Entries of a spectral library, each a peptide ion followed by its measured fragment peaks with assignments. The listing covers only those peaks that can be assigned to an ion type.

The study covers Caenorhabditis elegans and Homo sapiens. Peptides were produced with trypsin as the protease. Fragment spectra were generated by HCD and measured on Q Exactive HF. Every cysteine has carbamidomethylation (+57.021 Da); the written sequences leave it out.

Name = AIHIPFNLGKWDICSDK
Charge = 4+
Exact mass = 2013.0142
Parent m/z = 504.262
m/z|abundance %|annotation
147.113|46|y1
157.134|9|a2
159.092|21|imm W
262.142|15|y2
304.177|23|b3-H2O
322.187|100|b3
349.172|28|y3
358.215|10|int. IPF
407.275|13|a4
435.270|41|b4
509.203|46|y4
532.327|11|b5
554.760|20|y9(2+)
622.289|20|y5
737.314|20|y6
793.429|10|b7
923.393|38|y7
Reliability: 99%

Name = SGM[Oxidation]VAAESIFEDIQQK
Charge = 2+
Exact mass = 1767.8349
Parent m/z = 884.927
m/z|abundance %|annotation
129.102|11|y1-H2O
130.087|8|y1-NH3
147.113|16|y1
201.123|9|int. SI
205.065|7|int. GM[Oxidation]
228.098|8|b3-CH4SO
257.124|8|int. QQ
257.160|10|y2-H2O
258.145|17|y2-NH3
275.172|16|y2
292.096|100|b3
318.149|8|int. M[Oxidation]VA
363.171|16|a4
385.219|25|y3-H2O
386.203|33|y3-NH3
391.165|23|b4
392.144|14|int. FED
398.205|21|b5-CH4SO
403.230|22|y3
444.187|9|b5-H2O
462.202|25|b5
469.244|14|b6-CH4SO
477.236|8|int. ESIF
515.233|8|b6-H2O
516.315|25|y4
533.241|11|b6
631.342|23|y5
760.386|16|y6
907.452|33|y7
1020.543|11|y8
1107.569|26|y9
1236.606|18|y10
1307.649|30|y11
1378.685|25|y12
1477.759|8|y13
Reliability: 99%

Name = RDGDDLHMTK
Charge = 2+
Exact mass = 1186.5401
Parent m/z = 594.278
m/z|abundance %|annotation
84.081|24|imm K-NH3
86.097|13|imm L/I
104.053|6|imm M
110.072|88|imm H
112.087|5|imm R-NH3
129.102|41|y1-H2O
130.087|20|y1-NH3
147.113|44|y1
230.149|8|y2-H2O
248.161|33|y2
251.149|6|int. LH
269.106|6|int. HM
272.135|4|b2
361.190|7|y3-H2O
379.202|26|y3
396.664|5|b7-NH3(2+)
405.181|100|b7(2+)
444.182|11|b4
470.702|16|b8(2+)
512.215|12|b9-H2O(2+)
521.225|13|b9(2+)
542.177|6|b5-NH3
559.209|46|b5
585.272|25|parent-H2O(2+)
629.340|6|y5
672.295|56|b6
781.358|11|a7
809.359|25|b7
940.383|9|b8
Reliability: 99%